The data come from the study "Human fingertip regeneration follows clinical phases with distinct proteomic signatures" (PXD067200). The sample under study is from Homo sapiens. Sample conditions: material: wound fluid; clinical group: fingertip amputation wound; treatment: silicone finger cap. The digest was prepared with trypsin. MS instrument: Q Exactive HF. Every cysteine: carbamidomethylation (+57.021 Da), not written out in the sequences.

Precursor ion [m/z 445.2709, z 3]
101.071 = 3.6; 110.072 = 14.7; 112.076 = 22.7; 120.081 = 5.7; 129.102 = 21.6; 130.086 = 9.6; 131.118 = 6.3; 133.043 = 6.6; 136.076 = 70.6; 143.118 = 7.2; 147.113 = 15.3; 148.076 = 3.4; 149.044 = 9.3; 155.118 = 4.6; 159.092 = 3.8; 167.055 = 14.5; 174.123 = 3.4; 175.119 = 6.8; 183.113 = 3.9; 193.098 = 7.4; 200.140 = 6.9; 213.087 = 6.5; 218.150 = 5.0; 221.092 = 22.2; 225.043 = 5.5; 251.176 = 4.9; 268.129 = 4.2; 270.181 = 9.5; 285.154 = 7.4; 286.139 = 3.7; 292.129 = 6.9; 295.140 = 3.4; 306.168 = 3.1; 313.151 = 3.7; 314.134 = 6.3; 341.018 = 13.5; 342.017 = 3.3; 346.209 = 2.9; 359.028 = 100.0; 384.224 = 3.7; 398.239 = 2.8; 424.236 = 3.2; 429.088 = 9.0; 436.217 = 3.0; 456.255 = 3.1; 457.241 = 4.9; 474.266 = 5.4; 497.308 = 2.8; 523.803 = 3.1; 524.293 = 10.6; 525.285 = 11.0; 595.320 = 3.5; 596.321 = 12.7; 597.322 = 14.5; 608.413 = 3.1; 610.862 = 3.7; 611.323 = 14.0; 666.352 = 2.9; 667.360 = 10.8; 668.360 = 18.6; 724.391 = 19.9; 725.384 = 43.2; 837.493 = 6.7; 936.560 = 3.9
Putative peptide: LK(+27.99)QVLLHQQAK (confidence 80%); (+27.99)-LKQVLLHQQAK (confidence 10%)
Taxon: Homo sapiens; Precursor neutral mass: 1332.791 Da
Identified fragments, assuming the first:
- 147.113: y1
- 218.150: y2
- 346.209: y3
- 474.266: y4
- 611.323: y5
- 306.168: y5(2+)
- 837.493: y7
- 936.560: y8
- 610.862: y10(2+)
- 270.181: b2
- 398.239: b3
- 497.308: b4
- 129.102: y1-H2O
- 130.086: y1-NH3
- 200.140: y2-H2O
- 456.255: y4-H2O
- 457.241: y4-NH3
- 101.071: imm. Q
- 110.072: imm. H